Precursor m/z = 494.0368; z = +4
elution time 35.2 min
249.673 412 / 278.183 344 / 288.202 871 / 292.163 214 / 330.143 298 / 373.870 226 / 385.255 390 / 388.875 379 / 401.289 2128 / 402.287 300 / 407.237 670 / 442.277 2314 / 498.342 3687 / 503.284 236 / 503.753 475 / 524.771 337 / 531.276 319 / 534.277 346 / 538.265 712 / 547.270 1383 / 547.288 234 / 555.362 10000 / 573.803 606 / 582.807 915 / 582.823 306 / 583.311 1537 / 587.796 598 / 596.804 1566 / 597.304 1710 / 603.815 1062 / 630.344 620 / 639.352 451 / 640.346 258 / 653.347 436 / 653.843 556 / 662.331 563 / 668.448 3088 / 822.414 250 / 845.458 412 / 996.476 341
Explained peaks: y4²⁺ 249.673; y5²⁺ 278.183; y2 288.202; b9³⁺ 373.870; y3 401.289; y4 498.342; y5 555.362; b10²⁺ 603.815; b11²⁺ 653.347; b11²⁺ M+1 653.843; internal PSYKW 662.331; y6 668.448
Best hit: IPSYKWKTDSVIGPIRL
How sure: very likely
Formula: C93H149N23O24
Monoisotopic mass: 1972.1146 Da
Mass error: +1.8 ppm
Share of listed intensity explained: 56%
Bonds covered: 7 of 16
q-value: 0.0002
Protein match: CUB and zona pellucida-like domain-containing protein 1 (Cuzd1, P70412)
Precursor neutral mass: 1972.118 Da

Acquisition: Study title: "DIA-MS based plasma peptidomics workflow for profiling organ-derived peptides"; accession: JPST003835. In terms of species, the sample is from Mus musculus. Experimental condition: material: pancreas; extract: endogenous peptide extract. Undigested sample; no protease applied. The data come from timsTOF HT.